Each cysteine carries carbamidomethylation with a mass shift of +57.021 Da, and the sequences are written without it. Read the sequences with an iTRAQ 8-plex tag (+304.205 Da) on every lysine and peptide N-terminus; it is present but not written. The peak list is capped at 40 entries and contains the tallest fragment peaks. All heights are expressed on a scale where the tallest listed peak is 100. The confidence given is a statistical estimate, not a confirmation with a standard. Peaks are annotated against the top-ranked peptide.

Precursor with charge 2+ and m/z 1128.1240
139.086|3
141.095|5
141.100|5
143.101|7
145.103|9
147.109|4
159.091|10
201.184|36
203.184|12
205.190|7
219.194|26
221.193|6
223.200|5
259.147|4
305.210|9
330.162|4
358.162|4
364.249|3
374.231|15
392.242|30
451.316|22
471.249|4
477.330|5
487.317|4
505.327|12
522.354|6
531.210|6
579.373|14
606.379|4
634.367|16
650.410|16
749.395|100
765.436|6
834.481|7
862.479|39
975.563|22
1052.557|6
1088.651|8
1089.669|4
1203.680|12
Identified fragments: b4 at 749.40 | b5 at 862.48 | b1 at 392.24 | b6 at 975.56 | y1 at 451.32 | y4 at 650.41 | b3 at 634.37 | y3 at 579.37 | b8 at 1203.68 | b2 at 505.33 | imm(W) at 159.09 | whole tag at 305.21 | b7 at 1088.65 | a5 at 834.48 | y2 at 522.35 | y5 at 765.44 | y7 at 1052.56 | a2 at 477.33 | a3 at 606.38 | b2-H2O at 487.32 | LDT internal at 330.16 | LED internal at 358.16 | a1 at 364.25
Candidate sequences:
* SLEDILLDTWDAGAK 0.99
Chemical formula: C87[13C]14H163N23[15N]2O32
Bond coverage: 13 of 14
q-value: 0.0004
Stretches of unproven order: T9-W10

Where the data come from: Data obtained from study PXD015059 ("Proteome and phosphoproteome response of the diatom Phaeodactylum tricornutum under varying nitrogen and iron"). Organism(s): Phaeodactylum tricornutum. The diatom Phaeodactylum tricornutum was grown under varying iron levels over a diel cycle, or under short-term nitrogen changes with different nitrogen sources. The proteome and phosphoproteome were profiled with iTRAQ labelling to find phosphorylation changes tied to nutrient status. Recorded for this sample: material: cells. Digested with trypsin. Note that the instrument was LTQ Orbitrap Velos.